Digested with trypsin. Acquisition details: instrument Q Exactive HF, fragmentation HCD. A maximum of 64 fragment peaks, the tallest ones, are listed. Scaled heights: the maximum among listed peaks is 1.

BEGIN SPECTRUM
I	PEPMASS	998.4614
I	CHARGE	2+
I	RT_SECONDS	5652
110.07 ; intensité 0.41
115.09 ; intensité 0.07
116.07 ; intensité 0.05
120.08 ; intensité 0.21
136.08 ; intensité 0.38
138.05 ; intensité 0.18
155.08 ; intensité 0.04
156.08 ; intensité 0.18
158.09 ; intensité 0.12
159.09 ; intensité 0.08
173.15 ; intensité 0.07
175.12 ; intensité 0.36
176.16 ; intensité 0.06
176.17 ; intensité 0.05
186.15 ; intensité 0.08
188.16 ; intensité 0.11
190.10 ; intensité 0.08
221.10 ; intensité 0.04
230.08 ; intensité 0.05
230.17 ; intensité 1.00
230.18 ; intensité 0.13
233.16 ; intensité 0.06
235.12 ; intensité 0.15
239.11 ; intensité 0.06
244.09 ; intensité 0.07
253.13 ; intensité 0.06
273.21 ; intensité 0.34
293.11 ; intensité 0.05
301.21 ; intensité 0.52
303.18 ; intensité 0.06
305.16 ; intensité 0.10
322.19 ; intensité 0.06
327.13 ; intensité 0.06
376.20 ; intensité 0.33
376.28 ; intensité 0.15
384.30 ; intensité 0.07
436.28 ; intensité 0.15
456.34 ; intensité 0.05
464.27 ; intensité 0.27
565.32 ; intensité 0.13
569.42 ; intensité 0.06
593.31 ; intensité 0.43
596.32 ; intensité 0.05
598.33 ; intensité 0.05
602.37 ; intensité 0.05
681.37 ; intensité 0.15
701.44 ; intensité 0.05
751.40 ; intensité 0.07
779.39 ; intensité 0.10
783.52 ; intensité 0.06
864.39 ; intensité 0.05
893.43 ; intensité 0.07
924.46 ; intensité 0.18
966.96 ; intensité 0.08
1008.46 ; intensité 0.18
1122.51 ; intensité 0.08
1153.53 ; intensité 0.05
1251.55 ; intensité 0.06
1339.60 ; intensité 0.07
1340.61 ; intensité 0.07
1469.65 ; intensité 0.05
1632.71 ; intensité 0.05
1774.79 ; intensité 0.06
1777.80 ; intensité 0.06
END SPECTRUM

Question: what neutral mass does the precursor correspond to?
That works out to 1994.908 Da: (m/z − 1.00728) × 2.

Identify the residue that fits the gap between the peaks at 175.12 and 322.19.
They sit 147.07 apart, and that matches phenylalanine (F) (residue mass 147.07).

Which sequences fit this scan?
1) (tmt)-AYEWNDNEM(ox)YLFR (almost certain, 99%)

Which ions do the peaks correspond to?
y1+ 175.12, y2+ 322.19, y4+ 598.33, b1+ 301.21, b2+ 464.27, b3+ 593.31, b4+ 779.39, b5+ 893.43, b6+ 1008.46, b7+ 1122.51, b8+ 1251.55, y1-NH3+ 158.09, y2-NH3+ 305.16, y5-CH4SO+ 681.37, y7-CH4SO+ 924.46, y9-CH4SO+ 1153.53, y10-CH4SO+ 1339.60, a1+ 273.21, a2+ 436.28, a3+ 565.32, a4+ 751.40, int ND 230.08, int NE 244.09, int YE 293.11, imm F 120.08, imm Y 136.08, imm W 159.09, tag ion 230.17, y10-CH4SO+ 13C 1340.61

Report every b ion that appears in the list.
b1, b2, b3, b4, b5, b6, b7 and b8.